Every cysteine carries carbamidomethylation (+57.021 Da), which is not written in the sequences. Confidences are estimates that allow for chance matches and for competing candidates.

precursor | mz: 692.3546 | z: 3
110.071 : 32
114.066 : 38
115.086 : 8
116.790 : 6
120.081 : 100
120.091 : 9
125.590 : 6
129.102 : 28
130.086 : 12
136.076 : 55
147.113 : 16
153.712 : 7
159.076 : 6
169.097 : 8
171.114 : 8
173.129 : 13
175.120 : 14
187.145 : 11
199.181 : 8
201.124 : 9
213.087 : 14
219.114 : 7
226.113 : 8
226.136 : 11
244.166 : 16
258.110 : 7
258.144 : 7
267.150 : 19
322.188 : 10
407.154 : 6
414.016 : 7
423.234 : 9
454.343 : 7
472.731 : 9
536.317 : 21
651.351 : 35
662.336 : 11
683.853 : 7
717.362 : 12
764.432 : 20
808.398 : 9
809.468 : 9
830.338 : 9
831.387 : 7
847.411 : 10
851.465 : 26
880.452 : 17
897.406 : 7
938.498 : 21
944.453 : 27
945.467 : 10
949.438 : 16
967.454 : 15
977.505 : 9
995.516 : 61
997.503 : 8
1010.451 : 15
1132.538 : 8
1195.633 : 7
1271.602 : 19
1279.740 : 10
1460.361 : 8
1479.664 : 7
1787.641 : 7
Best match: APGKDTFYSLGSSLDITFR - very high, 99%
Modified residues: none
Formula: C94H143N23O30
Monoisotopic mass: 2074.0371 Da
Error: +2.3 ppm
Share of listed intensity explained: 50%
Bond coverage: 13 of 18
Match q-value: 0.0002
Source protein: Mannan-binding lectin serine protease 2 (MASP2, O00187)
Location: 100-118
Residues the ladder does not order: A1-P2, G3-F7
Matched peaks: imm(F) 120.08, imm(Y) 136.08, b2 169.10, LG internal 171.11, SL-CO internal 173.13, y1 175.12, SL internal 201.12, SLG internal 258.14, y2 322.19, y3 423.23, y4 536.32, y5 651.35, b7 717.36, y6 764.43, y7 851.47, y8 938.50, y17-NH3²⁺ 945.47, b9-H2O 949.44, b9 967.45, y9-H2O 977.51, y9 995.52, y11 1195.63

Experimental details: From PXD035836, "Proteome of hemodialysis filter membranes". The sample was taken from Homo sapiens. The sample: material: hemodialysis membrane eluate; clinical group: end stage renal disease; treatment: hemodialysis; extract: chaotropic buffer elution; time: day 5; method: Orbitrap Exploris 480 with FAIMS. The enzyme used for digestion was trypsin. Method used for fragmentation: HCD.